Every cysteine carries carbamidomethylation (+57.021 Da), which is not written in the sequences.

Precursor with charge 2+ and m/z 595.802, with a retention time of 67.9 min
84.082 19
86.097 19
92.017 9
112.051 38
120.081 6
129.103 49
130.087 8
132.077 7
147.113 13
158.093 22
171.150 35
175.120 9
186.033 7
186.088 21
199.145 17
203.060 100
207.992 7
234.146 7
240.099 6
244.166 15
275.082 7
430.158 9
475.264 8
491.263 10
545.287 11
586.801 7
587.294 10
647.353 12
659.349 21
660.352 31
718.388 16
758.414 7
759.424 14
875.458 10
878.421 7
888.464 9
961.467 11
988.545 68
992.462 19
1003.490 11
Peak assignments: 147.113 [y1], 234.146 [y2], 491.263 [y4], 647.353 [y6], 718.388 [y7], 878.421 [y8], 992.462 [y9], 199.145 [b2], 129.103 [y1-H2O], 130.087 [y1-NH3], 171.150 [a2], 586.801 [parent-H2O^2], 587.294 [parent-NH3^2], 84.082 [K-NH3 immonium]
Likeliest peptide: VVNCAGVWASK
Estimated confidence: 99%
PTMs: only the fixed ones | Formula: C52H83N15O15S | Monoisotopic mass: 1189.5914 Da | Share of listed intensity explained: 32% | Backbone bonds with an ion: 7 of 10 | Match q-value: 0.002 | Source protein: Sarcosine dehydrogenase, mitochondrial (Sardh, Q99LB7) | Stretches of unproven order: G6-V7, W8-A9

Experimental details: Origin (species): Mus musculus. Sample details: material: primary hepatocytes; genotype: liver-specific Cluh knockout. Digestion of the proteins employed trypsin. Spectra were acquired by HCD fragmentation; the instrument was Q Exactive.